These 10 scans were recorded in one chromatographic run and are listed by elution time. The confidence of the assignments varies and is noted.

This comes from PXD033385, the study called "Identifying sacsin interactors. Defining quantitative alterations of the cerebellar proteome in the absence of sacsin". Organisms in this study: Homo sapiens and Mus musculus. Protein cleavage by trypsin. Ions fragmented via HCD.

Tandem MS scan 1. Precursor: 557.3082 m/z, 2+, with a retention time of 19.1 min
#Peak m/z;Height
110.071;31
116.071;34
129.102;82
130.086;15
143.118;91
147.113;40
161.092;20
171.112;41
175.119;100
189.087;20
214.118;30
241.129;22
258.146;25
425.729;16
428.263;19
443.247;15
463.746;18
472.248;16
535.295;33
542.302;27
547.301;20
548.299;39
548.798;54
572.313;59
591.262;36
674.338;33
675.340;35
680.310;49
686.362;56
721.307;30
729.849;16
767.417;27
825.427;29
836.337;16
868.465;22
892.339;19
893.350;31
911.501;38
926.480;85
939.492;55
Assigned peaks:
ion	m/z
y1	175.12
y5	572.31
y6	686.36
y8++	472.25
b2	171.11
b4	428.26
b5	542.30
b7	767.42
b8	868.47
b9	939.49
y7-NH3	825.43
y8-NH3	926.48
y8-NH3++	463.75
b8-H2O++	425.73
a2	143.12
a9	911.50
parent-H2O++	548.30
parent-NH3++	548.80
Candidate: AVTRNPQTAR, probability 0.99
Mass error: -2.9 ppm
Order not shown by the fragments: A1-V2, T3-R4, P6-Q7

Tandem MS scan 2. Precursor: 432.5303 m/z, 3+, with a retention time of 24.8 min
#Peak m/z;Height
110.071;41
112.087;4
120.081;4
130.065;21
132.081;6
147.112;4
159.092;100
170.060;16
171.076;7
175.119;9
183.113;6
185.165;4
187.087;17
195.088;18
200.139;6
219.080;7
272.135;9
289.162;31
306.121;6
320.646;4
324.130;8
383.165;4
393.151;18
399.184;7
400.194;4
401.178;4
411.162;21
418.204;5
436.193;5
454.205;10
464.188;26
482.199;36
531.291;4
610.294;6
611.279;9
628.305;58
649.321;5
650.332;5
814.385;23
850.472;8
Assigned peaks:
ion	m/z
y1	175.12
y2	289.16
y3	418.20
y4	531.29
y5	628.31
y6	814.39
b2	195.09
b3	324.13
b4	411.16
b5	482.20
y2-NH3	272.14
y3-H2O	400.19
y3-NH3	401.18
y5-H2O	610.29
y5-NH3	611.28
y6-NH3++	399.18
b3-H2O	306.12
b4-H2O	393.15
b5-H2O	464.19
a4	383.17
a5	454.21
immonium H	110.07
immonium R-NH3	112.09
immonium W	159.09
Candidate: HGESAWN[Ammonia-loss]LENR, probability 0.75

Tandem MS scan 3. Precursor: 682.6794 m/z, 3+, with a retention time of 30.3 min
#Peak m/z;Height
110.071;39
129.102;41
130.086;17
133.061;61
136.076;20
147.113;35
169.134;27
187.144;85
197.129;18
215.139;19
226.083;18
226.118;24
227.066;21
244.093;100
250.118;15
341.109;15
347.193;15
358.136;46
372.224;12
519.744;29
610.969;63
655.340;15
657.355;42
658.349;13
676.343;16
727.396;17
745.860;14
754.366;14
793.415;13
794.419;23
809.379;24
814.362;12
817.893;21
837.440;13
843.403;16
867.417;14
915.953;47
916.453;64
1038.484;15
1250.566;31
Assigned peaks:
ion	m/z
y1	147.11
y7	1038.48
y7++	519.74
y9	1250.57
y12++	817.89
y13++	867.42
y14++	915.95
y14+++	610.97
b2	215.14
y1-H2O	129.10
y1-NH3	130.09
y12-NH3++	809.38
b2-H2O	197.13
a2	187.14
parent-H2O+++	676.34
immonium Y	136.08
y14++ M+1	916.45
Candidate: TLPVQQKPDC[Carbamidomethyl]RPYWEK picked at isotope +1, probability 0.90
Protein's organism: Mus musculus
Order not shown by the fragments: T1-L2, Q5-K7, P8-D9, C10-E15

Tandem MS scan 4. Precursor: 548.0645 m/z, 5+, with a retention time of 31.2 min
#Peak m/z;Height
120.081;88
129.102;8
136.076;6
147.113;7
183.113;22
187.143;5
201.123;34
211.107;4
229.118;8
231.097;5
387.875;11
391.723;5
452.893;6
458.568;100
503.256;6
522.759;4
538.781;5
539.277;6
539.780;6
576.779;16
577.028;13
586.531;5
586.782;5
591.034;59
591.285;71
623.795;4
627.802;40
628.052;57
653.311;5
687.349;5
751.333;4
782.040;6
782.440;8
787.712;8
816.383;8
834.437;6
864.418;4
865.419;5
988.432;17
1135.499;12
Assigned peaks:
ion	m/z
y1	147.11
y11++	627.80
b2	201.12
y1-H2O	129.10
b2-H2O	183.11
immonium F	120.08
Candidate: TVLSANADHMAQIEGLM[Oxidation]DDVDFKAK picked at isotope +1, probability 0.45; else TVLSAN[Deamidated]ADHMAQIEGLM[Oxidation]DDVDFKAK, probability 0.10
The extra dalton could be deamidation or an isotope peak.

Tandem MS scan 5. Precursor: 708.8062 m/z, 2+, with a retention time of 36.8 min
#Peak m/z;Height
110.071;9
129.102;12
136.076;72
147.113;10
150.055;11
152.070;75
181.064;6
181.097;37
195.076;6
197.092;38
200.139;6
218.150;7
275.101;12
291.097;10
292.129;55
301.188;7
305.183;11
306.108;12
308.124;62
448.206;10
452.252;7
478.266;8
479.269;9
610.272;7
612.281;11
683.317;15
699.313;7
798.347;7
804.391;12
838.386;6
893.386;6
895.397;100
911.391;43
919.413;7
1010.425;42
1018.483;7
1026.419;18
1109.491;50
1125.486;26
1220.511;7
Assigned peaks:
ion	m/z
y1	147.11
y2	218.15
y3	305.18
y4	452.25
y5	612.28
y6	683.32
y7	798.35
y8	911.39
y9	1026.42
y10	1125.49
b2	292.13
y1-H2O	129.10
y2-H2O	200.14
y8-H2O	893.39
b2-NH3	275.10
immonium Y	136.08
Candidate: YQVDP[Oxidation]DAC[Carbamidomethyl]FSAK, probability 0.65

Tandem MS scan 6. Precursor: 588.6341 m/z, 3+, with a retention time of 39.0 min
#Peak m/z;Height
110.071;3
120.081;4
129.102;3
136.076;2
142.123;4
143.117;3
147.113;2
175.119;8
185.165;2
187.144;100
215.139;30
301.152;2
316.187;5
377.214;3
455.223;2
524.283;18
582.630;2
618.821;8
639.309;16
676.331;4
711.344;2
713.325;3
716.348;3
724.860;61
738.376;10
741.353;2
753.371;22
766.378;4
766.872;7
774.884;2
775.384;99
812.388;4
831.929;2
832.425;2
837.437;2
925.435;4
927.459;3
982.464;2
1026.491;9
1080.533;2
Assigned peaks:
ion	m/z
y1	175.12
y3	377.21
y4	524.28
y5	639.31
y6	738.38
y9	1080.53
y10++	618.82
y11++	676.33
y12++	724.86
y13++	775.38
y14++	831.93
b2	215.14
b3	316.19
b8	927.46
y12-NH3++	716.35
y13-H2O++	766.38
y13-NH3++	766.87
b8-H2O++	455.22
a2	187.14
parent-H2O+++	582.63
int(PDRENV)	711.34
immonium F	120.08
y14++ M+1	832.43
Candidate: TITPDRENVVDFTTR, probability 0.99
Mass error: -2.6 ppm
Order not shown by the fragments: E7-N8

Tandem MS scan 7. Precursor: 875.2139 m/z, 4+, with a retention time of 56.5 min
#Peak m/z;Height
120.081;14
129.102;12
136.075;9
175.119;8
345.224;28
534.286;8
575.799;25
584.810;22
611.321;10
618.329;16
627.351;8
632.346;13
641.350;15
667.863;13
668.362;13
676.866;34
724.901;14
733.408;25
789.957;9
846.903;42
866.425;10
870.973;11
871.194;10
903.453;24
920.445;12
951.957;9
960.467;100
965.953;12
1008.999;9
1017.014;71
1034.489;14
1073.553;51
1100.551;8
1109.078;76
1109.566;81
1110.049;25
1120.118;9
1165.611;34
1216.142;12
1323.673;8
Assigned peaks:
ion	m/z
y1	175.12
y3	345.22
y6	618.33
y9	920.45
y10	1034.49
y15++	846.90
y16++	903.45
y17++	960.47
y18++	1017.01
y19++	1073.55
y20++	1109.08
y21++	1165.61
y22++	1216.14
y24++	1323.67
b9++	534.29
b10++	584.81
b11++	641.35
b12++	676.87
b13++	733.41
b14++	789.96
b19++	1120.12
y17-NH3++	951.96
y20-NH3++	1100.55
b10-H2O++	575.80
b11-H2O++	632.35
b12-H2O++	667.86
b12-NH3++	668.36
b13-NH3++	724.90
immonium F	120.08
immonium Y	136.08
Candidate: LHNK[Methyl]PTFSQTIALLNIYRNPQNSSQSADGLR, probability 0.80

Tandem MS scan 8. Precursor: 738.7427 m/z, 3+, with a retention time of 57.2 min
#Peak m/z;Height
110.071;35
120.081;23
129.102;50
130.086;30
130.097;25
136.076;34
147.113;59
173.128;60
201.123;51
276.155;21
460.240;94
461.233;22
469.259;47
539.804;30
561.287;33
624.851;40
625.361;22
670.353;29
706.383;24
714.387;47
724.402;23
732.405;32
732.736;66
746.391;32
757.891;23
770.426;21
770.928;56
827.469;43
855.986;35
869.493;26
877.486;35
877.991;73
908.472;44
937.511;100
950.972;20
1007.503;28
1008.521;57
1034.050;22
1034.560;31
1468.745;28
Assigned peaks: none made
Candidate: no reliable match

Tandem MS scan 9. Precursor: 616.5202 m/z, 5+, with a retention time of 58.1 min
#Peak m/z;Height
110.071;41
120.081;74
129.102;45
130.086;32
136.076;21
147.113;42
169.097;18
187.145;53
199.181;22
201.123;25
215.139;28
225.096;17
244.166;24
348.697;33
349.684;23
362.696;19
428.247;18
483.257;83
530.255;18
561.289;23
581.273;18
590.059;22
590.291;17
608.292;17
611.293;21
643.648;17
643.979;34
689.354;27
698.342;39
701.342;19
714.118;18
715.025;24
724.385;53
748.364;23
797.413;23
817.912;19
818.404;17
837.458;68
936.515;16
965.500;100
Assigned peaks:
ion	m/z
y1	147.11
y5	561.29
y6	698.34
y6++	349.68
y7	797.41
y9	965.50
y9++	483.26
y18+++	643.65
y20+++	715.03
b5	611.29
b6	724.39
b6++	362.70
b7	837.46
b8	936.52
y1-H2O	129.10
y1-NH3	130.09
a2	199.18
int(PA)	169.10
int(TL-CO)	187.15
int(LS)	201.12
int(TL)	215.14
int(SH)	225.10
immonium H	110.07
immonium F	120.08
y18+++ M+1	643.98
Candidate: LLSHC[Carbamidomethyl]LLVTLASHHPADFTPAVHAS[Formyl]LDK, probability 0.35

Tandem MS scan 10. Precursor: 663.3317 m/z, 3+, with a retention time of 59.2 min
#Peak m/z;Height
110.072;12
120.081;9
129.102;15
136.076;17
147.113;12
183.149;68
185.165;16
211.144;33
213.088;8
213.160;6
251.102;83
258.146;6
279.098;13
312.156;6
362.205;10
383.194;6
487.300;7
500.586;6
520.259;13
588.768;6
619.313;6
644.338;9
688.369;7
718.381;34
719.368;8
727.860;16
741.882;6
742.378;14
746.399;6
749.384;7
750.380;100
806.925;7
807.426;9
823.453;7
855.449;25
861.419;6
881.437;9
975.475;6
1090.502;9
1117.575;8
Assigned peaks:
ion	m/z
y1	147.11
y3	362.21
y8	881.44
y10	1117.58
y12++	644.34
y14++	750.38
y15++	806.93
y16++	855.45
b2	279.10
y1-H2O	129.10
y2-NH3	258.15
y14-CH4SO++	718.38
y16-CH4SO++	823.45
a2	251.10
int(PL-CO)	183.15
int(PL)	211.14
int(PD)	213.09
int(PDV)	312.16
int(PDVA)	383.19
immonium H	110.07
immonium Y	136.08
y15++ M+1	807.43
Candidate: DYPLPDVAHVTM[Oxidation]LSASQK, probability 0.40